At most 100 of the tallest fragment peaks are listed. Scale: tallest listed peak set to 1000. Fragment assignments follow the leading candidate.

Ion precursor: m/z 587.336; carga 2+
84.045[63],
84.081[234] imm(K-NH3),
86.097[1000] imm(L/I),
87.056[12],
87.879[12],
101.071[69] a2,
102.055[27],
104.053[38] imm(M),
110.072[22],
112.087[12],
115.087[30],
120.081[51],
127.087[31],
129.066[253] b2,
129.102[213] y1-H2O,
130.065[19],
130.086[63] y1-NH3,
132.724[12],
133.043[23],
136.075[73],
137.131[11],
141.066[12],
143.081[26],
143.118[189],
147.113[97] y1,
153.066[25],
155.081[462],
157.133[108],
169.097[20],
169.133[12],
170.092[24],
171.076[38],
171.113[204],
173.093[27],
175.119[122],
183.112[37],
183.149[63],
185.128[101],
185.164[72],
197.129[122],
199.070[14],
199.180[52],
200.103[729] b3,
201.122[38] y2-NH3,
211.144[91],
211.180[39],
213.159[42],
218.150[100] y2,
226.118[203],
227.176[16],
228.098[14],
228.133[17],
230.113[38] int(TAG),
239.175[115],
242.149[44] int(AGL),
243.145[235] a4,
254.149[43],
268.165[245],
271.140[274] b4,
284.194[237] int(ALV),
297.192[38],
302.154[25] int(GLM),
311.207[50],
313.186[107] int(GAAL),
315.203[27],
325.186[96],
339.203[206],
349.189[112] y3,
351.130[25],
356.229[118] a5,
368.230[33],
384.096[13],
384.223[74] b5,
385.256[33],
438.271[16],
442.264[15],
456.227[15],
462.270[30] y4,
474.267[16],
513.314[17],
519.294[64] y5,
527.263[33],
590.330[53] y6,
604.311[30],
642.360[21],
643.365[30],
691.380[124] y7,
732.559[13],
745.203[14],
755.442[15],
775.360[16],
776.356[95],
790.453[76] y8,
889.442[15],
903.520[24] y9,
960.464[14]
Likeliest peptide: AGAALVTAGLMAK, almost certain
Modified residues: none
Molecular formula: C51H92N14O15S
Calculated monoisotopic mass: 1172.6587 Da
Backbone bonds with an ion: 11 of 12
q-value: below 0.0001
Stretches of unproven order: A1-G2

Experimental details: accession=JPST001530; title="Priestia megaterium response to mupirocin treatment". The sample derives from Priestia megaterium NBRC 15308 = ATCC 14581. Conditions of this sample: strain: NBRC 15308 (ATCC 14581). Digestion protease: trypsin. The instrument was Q Exactive.